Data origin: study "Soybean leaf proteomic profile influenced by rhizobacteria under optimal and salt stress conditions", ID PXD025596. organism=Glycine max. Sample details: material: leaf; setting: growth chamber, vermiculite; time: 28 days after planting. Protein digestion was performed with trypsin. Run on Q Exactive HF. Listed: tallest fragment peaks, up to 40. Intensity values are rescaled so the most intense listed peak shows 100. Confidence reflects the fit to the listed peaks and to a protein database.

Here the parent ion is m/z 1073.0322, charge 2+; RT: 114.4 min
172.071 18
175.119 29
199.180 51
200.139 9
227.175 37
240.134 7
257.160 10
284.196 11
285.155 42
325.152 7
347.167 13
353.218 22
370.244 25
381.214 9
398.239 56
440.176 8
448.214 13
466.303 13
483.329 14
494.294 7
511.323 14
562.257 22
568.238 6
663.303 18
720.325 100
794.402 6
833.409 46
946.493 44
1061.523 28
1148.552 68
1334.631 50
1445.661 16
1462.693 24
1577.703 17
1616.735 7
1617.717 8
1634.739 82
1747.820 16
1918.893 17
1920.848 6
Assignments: 175.119 [y1 +R], 347.167 [y3 +GD], 448.214 [y4 +T], 562.257 [y5 +N], 663.303 [y6 +T], 720.325 [y7 +G], 833.409 [y8 +L], 946.493 [y9 +L], 1061.523 [y10 +D], 1148.552 [y11 +S], 1334.631 [y12 +W], 1462.693 [y13 +Q], 1577.703 [y14 +D], 1634.739 [y15 +G], 1747.820 [y16 +I], 1918.893 [y18 +GN], 227.175 [b2 +II], 284.196 [b3 +G], 398.239 [b4 +N], 511.323 [b5 +I], 1445.661 [y13-NH3], 1616.735 [y15-H2O], 1617.717 [y15-NH3], 381.214 [b4-NH3], 494.294 [b5-NH3], 794.402 [b8-NH3], 199.180 [a2], 370.244 [a4], 483.329 [a5], 172.071 [internal GN], 285.155 [internal IGN]
Peptide candidates:
- IIGNIGDQWSDLLGTNTGDR | 99%
Modifications: none | Formula: C91H145N27O33 | Calculated mass: 2144.0498 Da | Precursor mass error: +0.0 ppm | Bond coverage: 17 of 19 | Precursor neutral mass: 2144.050 Da